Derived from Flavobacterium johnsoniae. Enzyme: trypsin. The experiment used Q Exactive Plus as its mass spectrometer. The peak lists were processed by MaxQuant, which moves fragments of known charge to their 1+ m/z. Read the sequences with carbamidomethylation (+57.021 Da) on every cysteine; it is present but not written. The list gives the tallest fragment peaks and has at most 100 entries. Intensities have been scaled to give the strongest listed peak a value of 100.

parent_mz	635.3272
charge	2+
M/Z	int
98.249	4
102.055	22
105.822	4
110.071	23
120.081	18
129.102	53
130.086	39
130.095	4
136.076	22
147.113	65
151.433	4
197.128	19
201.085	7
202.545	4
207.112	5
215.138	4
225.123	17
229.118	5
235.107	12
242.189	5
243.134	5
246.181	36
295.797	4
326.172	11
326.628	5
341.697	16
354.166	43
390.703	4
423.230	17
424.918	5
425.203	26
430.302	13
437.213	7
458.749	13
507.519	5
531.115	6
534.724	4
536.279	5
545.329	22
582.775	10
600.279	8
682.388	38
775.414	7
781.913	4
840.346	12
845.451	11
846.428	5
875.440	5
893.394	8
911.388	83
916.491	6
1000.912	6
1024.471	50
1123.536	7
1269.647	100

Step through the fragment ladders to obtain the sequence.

The neutral mass is 1268.640 Da for the 2+ precursor at m/z 635.3272.

y series, C-terminal end first, starting from the mass of water plus a proton (19.018):
y1 147.113: +128.095 = K
y2 246.181: +99.068 = V
y4 430.302: +184.121 = a gap, perhaps A + L/I
y5 545.329: +115.027 = D
y6 682.388: +137.059 = H
y7 845.451: +163.063 = Y
y8 916.491: +71.040 = A
From the final y ion to the whole peptide (MH+): 353.16 = a gap, left open

Series: b; read from: N-terminus; start: a proton (1.007):
b? 225.123: +224.116 = a gap, left open
b? 354.166: +129.043 = E
b? 425.203: +71.037 = A
b? 840.346: +415.143 = a gap, left open
b? 911.388: +71.042 = A
b? 1024.471: +113.083 = L/I
b? 1123.536: +99.065 = V
Delta (MH+ - H2O - last b): 128.10 = K

Sequence with mass gaps: [gap 224.116]EAYHDALVK. Mass does not tell L from I, so L stands for either.

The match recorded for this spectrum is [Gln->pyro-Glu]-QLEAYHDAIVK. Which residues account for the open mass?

The gap of 224.116 is [Gln->pyro-Glu]-QL, calculated 224.116.
The whole peptide comes to 1268.640 Da, against 1268.640 measured.

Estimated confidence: 0.99
Marked peaks: 102.055: E immonium, 110.071: H immonium, 129.102: y1-H2O, 130.086: y1-NH3, 136.076: Y immonium, 147.113: y1, 197.128: a2, 201.085: internal EA, 207.112: b2-H2O, 215.138: internal LE-CO, 225.123: b2, 235.107: internal AY, 243.134: internal LE, 246.181: y2, 326.172: a3, 341.697: y6(2+), 354.166: b3, 423.230: y7(2+), 425.203: b4, 430.302: y4, 437.213: internal HDAI, 458.749: y8(2+), 545.329: y5, 682.388: y6, 840.346: b7, 845.451: y7, 911.388: b8, 916.491: y8, 1024.471: b9, 1123.536: b10, 1269.647: p